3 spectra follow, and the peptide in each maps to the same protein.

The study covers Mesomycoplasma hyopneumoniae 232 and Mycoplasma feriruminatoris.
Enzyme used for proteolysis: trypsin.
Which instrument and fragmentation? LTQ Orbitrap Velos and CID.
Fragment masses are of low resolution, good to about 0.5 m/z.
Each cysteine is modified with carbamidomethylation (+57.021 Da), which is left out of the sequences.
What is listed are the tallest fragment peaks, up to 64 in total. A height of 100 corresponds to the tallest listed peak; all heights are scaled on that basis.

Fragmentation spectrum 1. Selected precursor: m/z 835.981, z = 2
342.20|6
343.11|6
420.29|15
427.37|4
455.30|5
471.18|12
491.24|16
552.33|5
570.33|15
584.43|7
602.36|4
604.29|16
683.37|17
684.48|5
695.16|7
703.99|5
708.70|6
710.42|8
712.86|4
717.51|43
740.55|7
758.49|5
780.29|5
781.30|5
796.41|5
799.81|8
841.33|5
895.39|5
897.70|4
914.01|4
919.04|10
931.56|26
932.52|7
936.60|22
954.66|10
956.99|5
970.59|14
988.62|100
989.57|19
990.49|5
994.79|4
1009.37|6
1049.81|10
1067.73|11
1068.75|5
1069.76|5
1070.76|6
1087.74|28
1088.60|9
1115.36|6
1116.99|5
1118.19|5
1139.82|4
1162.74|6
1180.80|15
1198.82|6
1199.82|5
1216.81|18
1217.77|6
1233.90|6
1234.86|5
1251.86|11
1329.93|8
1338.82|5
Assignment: IDIIEVGTILLASEGK (99%)
Annotation: 342.20 -> b3; 420.29 -> y4; 427.37 -> a4; 455.30 -> b4; 491.24 -> y5; 584.43 -> b5; 604.29 -> y6; 683.37 -> b6; 684.48 -> b6 iso1; 717.51 -> y7; 740.55 -> b7; 931.56 -> y9; 932.52 -> y9 iso1; 936.60 -> b9-H2O; 954.66 -> b9; 970.59 -> y10-H2O; 988.62 -> y10; 989.57 -> y10 iso1; 1049.81 -> b10-H2O; 1067.73 -> b10; 1068.75 -> b10 iso1; 1069.76 -> y11-H2O; 1070.76 -> y11-NH3; 1087.74 -> y11; 1088.60 -> y11 iso1; 1162.74 -> b11-H2O; 1180.80 -> b11; 1198.82 -> y12-H2O; 1216.81 -> y12; 1217.77 -> y12 iso1; 1233.90 -> b12-H2O; 1234.86 -> b12-H2O iso1; 1251.86 -> b12; 1329.93 -> y13; 1338.82 -> b13

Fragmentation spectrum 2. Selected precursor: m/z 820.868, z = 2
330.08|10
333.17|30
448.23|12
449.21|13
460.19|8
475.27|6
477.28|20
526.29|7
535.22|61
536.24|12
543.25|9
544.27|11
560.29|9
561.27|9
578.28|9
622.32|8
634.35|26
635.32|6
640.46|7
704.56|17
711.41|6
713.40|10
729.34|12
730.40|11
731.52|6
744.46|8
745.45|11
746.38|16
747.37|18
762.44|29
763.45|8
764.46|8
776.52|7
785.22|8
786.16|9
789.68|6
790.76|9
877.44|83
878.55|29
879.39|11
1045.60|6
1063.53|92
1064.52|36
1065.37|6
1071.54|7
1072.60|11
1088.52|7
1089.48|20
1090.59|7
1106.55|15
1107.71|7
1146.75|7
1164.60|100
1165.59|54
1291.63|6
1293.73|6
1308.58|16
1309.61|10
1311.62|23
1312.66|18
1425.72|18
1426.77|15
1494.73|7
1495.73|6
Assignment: TNNFTWDQVSDWK (99%)
Annotation: 330.08 -> b3; 333.17 -> y2; 448.23 -> y3; 449.21 -> a4; 460.19 -> b4-NH3; 477.28 -> b4; 535.22 -> y4; 536.24 -> y4 iso1; 560.29 -> b5-H2O; 561.27 -> b5-NH3; 578.28 -> b5; 634.35 -> y5; 635.32 -> y5 iso1; 713.40 -> y11++; 744.46 -> y6-H2O; 745.45 -> y6-NH3; 746.38 -> b6-H2O; 747.37 -> b6-NH3; 762.44 -> y6; 763.45 -> y6 iso1; 877.44 -> y7; 878.55 -> y7 iso1; 1045.60 -> y8-H2O; 1063.53 -> y8; 1064.52 -> y8 iso1; 1088.52 -> b9-H2O; 1089.48 -> b9-NH3; 1090.59 -> b9-NH3 iso1; 1106.55 -> b9; 1107.71 -> b9 iso1; 1164.60 -> y9; 1165.59 -> y9 iso1; 1291.63 -> b11-NH3; 1293.73 -> y10-H2O; 1308.58 -> b11; 1309.61 -> b11 iso1; 1311.62 -> y10; 1312.66 -> y10 iso1; 1425.72 -> y11; 1426.77 -> y11 iso1; 1494.73 -> b12; 1495.73 -> b12 iso1

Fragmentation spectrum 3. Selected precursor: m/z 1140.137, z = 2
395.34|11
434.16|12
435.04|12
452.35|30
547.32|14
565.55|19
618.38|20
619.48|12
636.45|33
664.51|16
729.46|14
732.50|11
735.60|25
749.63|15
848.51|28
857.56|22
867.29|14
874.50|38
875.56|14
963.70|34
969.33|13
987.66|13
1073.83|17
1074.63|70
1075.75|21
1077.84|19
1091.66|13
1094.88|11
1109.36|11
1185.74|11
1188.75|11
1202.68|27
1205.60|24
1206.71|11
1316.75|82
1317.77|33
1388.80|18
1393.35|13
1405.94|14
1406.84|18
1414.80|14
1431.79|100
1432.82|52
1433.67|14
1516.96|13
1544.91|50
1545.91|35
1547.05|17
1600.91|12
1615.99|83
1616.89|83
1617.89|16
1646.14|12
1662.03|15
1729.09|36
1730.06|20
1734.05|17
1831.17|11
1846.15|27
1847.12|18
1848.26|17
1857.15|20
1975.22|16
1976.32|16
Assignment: VPLLQIALDNQSIQQAIESAK (99%)
Annotation: 395.34 -> a4; 434.16 -> y4; 547.32 -> y5; 618.38 -> y6; 636.45 -> a6; 664.51 -> b6; 729.46 -> y7-NH3; 735.60 -> b7; 848.51 -> b8; 857.56 -> y8-NH3; 874.50 -> y8; 875.56 -> y8 iso1; 963.70 -> b9; 987.66 -> y9; 1074.63 -> y10; 1075.75 -> y10 iso1; 1077.84 -> b10; 1185.74 -> y11-NH3; 1188.75 -> b11-NH3; 1202.68 -> y11; 1316.75 -> y12; 1317.77 -> y12 iso1; 1388.80 -> b13-NH3; 1405.94 -> b13; 1414.80 -> y13-NH3; 1431.79 -> y13; 1432.82 -> y13 iso1; 1516.96 -> b14-NH3; 1544.91 -> y14; 1545.91 -> y14 iso1; 1615.99 -> y15; 1616.89 -> y15 iso1; 1662.03 -> b15; 1729.09 -> y16; 1730.06 -> y16 iso1; 1846.15 -> b17; 1847.12 -> b17 iso1; 1857.15 -> y17; 1975.22 -> b18; 1976.32 -> b18 iso1

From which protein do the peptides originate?
Hexulose-6-phosphate synthase (sgaH, Q600L4, Mesomycoplasma hyopneumoniae).

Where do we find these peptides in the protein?
VPLLQIALDNQSIQQAIESAK (3-23), IDIIEVGTILLASEGK (29-44), TNNFTWDQVSDWK (120-132).

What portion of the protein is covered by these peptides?
23% coverage, from 50 of 222 residues.